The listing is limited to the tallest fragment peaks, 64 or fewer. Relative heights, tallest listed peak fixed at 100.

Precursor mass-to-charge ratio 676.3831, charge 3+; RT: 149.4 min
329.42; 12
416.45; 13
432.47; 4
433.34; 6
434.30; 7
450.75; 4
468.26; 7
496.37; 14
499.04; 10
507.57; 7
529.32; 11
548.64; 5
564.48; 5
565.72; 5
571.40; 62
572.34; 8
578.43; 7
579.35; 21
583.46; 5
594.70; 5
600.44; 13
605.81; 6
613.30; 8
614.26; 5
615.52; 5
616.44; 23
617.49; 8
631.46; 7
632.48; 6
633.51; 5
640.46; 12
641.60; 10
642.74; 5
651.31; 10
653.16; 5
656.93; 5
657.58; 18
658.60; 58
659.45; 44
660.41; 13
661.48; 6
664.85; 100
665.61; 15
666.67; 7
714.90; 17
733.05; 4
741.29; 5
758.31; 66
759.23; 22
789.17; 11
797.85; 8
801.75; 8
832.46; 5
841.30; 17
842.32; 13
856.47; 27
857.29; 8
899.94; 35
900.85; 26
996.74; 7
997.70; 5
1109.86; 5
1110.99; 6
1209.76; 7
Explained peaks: 758.31 is y14++, 571.40 is y16+++, 899.94 is y17++, 856.47 is y16++, 616.44 is y6+, 841.30 is b16-H2O++, 714.90 is y13++, 496.37 is b5-NH3+, 600.44 is b6+, 416.45 is y4+, 329.42 is y3+, 529.32 is y5+, 797.85 is b15-H2O++, 617.49 is y6+ iso1, 801.75 is y7+, 507.57 is y9++, 1109.86 is b11-H2O+, 564.48 is b11++, 583.46 is b6-NH3+
Call: QTSPVSAMLVLVK[Carbamidomethyl]SLSGPR
Match confidence: fairly confident, 90%
Modified residues: carbamidomethylation on K13 | Monoisotopic mass: 2026.1245 Da | Error: +1.5 ppm | Backbone bonds with an ion: 11 of 18 | Source protein: EGF-containing fibulin-like extracellular matrix protein 1 (EFEMP1, Q12805) | Protein's organism: Homo sapiens | Observed mass: 2026.127 Da | Residues whose order the peaks leave open: Q1-T2, P4-V5, A7-V10, G17-R19

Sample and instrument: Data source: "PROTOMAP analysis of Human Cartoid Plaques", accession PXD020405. Origin (species): Homo sapiens. The peptides come from proteins digested with trypsin. Fragmentation: CID. Low-resolution MS/MS; allow 0.5 m/z on fragment masses.